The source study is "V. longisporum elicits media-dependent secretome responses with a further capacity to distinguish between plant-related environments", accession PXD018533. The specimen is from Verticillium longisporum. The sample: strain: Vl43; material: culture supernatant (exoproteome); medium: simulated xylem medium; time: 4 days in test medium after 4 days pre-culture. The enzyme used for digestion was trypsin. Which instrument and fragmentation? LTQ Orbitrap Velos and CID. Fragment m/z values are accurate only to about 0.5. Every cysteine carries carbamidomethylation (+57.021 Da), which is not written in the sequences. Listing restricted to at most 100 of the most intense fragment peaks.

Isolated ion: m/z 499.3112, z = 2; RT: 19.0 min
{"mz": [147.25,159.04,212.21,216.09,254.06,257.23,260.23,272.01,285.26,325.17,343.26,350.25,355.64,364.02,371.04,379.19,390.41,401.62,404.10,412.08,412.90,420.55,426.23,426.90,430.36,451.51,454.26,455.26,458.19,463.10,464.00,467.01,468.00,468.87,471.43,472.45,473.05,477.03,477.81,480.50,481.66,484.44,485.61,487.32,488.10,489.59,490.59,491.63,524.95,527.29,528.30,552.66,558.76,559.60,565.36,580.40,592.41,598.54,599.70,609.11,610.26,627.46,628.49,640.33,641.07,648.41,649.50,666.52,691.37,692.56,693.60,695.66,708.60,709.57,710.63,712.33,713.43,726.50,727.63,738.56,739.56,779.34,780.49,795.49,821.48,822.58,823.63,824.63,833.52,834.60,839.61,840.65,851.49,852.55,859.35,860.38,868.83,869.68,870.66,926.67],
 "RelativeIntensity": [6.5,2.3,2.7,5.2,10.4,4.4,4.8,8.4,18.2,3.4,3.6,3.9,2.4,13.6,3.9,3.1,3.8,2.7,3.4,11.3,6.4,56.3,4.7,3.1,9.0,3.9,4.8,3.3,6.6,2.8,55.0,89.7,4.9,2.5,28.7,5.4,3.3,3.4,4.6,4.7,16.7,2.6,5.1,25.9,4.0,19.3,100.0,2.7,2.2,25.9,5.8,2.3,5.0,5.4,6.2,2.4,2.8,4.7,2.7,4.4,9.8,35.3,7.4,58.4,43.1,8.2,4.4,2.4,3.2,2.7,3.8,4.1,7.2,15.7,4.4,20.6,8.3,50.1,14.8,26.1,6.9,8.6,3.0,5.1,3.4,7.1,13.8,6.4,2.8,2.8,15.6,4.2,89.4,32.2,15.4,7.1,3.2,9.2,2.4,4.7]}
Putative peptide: ASIVRPNIK
Conf.: 99%
PTMs: none
Precursor error: -0.2 ppm
Interpreted peaks:
mz,ion
490.59,precursor-H2O^2
851.49,b8
420.55,y7^2
464.00,y8^2
726.50,y6
627.46,y5
852.55,b8 M+1
471.43,y4
738.56,b7
527.29,b5
709.57,y6-NH3
839.61,y7
727.63,y6 M+1
364.02,y6^2
254.06,b3-H2O
272.01,b3
628.49,y5 M+1
739.56,b7 M+1
147.25,y1
528.30,b5 M+1
472.45,y4 M+1
260.23,y2
926.67,y8
710.63,y6-NH3 M+1
840.65,y7 M+1
834.60,b8-NH3
833.52,b8-H2O
159.04,b2